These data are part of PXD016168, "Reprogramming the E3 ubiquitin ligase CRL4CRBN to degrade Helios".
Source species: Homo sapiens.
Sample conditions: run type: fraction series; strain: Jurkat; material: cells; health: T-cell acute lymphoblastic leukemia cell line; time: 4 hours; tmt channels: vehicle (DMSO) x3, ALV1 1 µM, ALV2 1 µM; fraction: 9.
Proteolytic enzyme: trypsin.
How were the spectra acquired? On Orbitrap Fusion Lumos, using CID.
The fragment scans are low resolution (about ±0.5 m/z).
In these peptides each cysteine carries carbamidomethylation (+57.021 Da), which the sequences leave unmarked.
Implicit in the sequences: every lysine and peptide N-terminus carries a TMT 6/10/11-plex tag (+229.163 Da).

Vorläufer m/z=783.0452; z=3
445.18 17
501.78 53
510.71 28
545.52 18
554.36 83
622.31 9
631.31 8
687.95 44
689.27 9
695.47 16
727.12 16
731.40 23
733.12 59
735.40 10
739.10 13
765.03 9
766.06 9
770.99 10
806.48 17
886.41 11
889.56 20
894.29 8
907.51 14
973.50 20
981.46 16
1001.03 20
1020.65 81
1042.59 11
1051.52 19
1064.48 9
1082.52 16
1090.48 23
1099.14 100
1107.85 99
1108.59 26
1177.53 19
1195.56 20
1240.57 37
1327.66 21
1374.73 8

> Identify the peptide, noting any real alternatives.
TCMIATISPGISSCEYTLN
Confidence: firm
Also possible: none in contention

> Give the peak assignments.
554.36 -> b8++, 631.31 -> b10++, 687.95 -> b11++, 731.40 -> b12++, 735.40 -> b4, 806.48 -> b5, 886.41 -> y7, 889.56 -> b6-H2O, 907.51 -> b6, 973.50 -> y8, 1001.03 -> b16++, 1020.65 -> b7, 1042.59 -> b17-H2O++, 1051.52 -> b17++, 1099.14 -> b18-H2O++, 1107.85 -> b18++ or b8, 1240.57 -> y11, 1327.66 -> y12, 1374.73 -> b11